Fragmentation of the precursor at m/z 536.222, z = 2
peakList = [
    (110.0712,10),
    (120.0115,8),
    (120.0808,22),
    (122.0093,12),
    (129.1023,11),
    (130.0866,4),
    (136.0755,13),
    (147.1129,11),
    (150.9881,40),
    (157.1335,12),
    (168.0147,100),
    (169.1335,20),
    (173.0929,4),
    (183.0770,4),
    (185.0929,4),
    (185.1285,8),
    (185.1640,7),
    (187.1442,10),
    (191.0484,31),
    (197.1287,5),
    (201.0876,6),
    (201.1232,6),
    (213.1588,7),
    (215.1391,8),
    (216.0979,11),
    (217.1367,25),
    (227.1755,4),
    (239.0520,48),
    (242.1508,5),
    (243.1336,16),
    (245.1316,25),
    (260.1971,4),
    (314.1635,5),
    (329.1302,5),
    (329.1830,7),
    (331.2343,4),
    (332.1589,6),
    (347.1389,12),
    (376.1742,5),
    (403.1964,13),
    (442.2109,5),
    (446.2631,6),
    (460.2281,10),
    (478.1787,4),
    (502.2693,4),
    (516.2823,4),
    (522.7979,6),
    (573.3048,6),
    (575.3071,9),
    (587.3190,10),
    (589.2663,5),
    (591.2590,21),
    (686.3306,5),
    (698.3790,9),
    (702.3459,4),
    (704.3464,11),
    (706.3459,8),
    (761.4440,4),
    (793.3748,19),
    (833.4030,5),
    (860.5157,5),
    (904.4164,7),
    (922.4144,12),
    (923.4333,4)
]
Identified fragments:
- 168.0147: y1
- 239.0520: y2
- 245.1316: b2
- 376.1742: b3
- 591.2590: b5
- 704.3464: b6
- 833.4030: b7
- 904.4164: b8
- 686.3306: b6-H2O
- 217.1367: a2
- 329.1302: int MSQ-H2O
- 329.1830: int SQL
- 347.1389: int MSQ
- 478.1787: int MMSQ
Sequences that fit:
* LMMSQLEAC[+45.9877] - secure
Modifications: methylthio (MMTS) blocking on C9 | Elemental formula: C42H74N10O14S4 | Monoisotopic mass: 1070.4269 Da | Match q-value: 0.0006 | Precursor neutral mass: 1070.429 Da

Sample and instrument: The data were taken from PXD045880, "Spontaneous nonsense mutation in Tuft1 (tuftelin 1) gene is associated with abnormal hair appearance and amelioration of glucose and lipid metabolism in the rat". The sample originates from Rattus norvegicus. Protein cleavage by trypsin. Fragmentation was carried out by HCD, with Orbitrap Exploris 480 as the instrument.